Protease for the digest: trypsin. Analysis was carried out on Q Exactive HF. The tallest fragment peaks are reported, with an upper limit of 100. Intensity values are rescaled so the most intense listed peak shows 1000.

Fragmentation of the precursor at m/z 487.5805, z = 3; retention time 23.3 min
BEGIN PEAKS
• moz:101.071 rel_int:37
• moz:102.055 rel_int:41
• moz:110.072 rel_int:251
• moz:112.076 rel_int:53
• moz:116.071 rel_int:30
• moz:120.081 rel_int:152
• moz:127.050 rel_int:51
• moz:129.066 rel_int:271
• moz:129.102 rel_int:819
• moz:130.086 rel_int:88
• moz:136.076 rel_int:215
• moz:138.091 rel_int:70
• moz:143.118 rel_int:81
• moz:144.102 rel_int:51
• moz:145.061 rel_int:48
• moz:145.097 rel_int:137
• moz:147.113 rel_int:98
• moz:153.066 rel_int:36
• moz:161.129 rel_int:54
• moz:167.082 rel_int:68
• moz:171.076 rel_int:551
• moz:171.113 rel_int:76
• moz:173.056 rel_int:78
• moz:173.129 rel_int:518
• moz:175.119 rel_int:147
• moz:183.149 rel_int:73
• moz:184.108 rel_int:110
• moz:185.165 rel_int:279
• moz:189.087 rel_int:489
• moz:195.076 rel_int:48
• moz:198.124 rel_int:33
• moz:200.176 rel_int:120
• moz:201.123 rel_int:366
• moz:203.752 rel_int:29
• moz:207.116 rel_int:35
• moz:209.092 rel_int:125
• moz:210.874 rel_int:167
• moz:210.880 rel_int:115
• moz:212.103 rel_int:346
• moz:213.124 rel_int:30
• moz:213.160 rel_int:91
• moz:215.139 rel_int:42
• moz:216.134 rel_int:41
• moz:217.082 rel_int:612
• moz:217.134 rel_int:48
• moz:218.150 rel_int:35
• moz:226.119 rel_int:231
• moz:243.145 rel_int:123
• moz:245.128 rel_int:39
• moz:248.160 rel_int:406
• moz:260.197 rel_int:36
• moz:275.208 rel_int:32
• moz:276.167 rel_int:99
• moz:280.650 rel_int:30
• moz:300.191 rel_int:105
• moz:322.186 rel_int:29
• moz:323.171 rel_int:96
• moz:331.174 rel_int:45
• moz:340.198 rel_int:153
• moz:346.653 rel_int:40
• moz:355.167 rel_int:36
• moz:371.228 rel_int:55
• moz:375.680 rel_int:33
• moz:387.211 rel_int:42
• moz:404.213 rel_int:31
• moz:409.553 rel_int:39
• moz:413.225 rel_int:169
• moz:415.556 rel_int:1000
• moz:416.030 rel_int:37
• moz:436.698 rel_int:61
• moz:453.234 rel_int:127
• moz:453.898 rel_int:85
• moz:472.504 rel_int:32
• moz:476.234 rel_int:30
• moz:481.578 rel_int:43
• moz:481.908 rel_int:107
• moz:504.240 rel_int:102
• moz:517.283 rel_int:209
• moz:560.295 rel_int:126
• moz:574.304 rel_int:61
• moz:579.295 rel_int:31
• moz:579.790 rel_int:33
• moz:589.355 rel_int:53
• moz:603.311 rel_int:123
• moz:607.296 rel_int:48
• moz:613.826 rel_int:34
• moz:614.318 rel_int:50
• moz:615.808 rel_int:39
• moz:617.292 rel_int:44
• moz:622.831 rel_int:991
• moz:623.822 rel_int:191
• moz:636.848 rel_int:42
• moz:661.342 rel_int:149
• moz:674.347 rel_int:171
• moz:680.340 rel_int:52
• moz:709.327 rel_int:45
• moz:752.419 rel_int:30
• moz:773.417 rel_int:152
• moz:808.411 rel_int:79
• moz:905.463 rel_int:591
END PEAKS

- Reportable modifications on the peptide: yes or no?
  No, none to report.

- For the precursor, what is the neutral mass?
  1459.720 Da, obtained as 3 × (m/z − 1.00728).

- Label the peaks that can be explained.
  m/z 175.119: y1 +R
m/z 276.167: y2 +T
m/z 413.225: y3 +H
m/z 207.116: y3²⁺
m/z 560.295: y4 +F
m/z 280.650: y4²⁺
m/z 661.342: y5 +T
m/z 331.174: y5²⁺
m/z 808.411: y6 +F
m/z 905.463: y7 +P
m/z 453.234: y7²⁺
m/z 517.283: y8²⁺ +K
m/z 574.304: y9²⁺ +N
m/z 622.831: y10²⁺ +P
m/z 415.556: y10³⁺
m/z 680.340: y11²⁺ +D
m/z 453.898: y11³⁺
m/z 217.082: b2 +TD
m/z 613.826: y10-H2O²⁺
m/z 614.318: y10-NH3²⁺
m/z 189.087: a2
m/z 481.578: precursor-H2O³⁺
m/z 481.908: precursor-NH3³⁺
m/z 340.198: int PNK
m/z 110.072: H immonium
m/z 120.081: F immonium

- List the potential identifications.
  TDPNKPFTFHTR (confident, 99%)